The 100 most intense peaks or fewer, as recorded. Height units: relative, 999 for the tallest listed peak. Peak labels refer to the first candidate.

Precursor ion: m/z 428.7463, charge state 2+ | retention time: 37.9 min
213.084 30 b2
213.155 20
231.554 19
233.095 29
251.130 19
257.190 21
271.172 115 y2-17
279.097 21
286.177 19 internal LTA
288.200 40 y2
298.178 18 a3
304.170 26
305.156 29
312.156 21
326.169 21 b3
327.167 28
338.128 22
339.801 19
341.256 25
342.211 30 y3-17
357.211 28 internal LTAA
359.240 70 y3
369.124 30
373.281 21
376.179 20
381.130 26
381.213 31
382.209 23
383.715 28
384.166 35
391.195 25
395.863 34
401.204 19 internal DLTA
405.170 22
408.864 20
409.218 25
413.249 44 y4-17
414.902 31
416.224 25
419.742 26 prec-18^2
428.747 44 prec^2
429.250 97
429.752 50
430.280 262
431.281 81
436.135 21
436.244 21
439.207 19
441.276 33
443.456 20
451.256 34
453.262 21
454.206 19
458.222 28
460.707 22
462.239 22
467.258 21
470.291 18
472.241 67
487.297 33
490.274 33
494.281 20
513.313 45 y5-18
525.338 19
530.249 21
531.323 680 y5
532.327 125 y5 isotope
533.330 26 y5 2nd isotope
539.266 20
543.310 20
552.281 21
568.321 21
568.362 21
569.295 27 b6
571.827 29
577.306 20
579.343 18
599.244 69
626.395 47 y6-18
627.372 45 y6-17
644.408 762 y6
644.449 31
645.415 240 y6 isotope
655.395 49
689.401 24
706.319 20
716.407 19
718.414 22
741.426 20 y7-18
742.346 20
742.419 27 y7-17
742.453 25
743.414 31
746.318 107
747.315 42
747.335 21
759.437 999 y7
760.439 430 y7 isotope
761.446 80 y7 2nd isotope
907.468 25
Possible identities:
  PDLTAALR - 95%
Modifications: none; Molecular formula: C37H65N11O12; Monoisotopic mass: 855.4814 Da; Precursor error: -3.9 ppm; Share of listed intensity explained: 63%; Backbone bonds with an ion: 5 of 7; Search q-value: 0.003; Residues the ladder does not order: T4-A5, L7-R8

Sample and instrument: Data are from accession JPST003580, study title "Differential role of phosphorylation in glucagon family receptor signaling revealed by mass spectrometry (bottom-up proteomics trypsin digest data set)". The sample originates from Homo sapiens. The sample: strain: FreeStyle 293-F; material: cells; treatment: biotinylated GCGR agonist; dose: 1 µM; time: 10 min. Digestion of the proteins employed trypsin.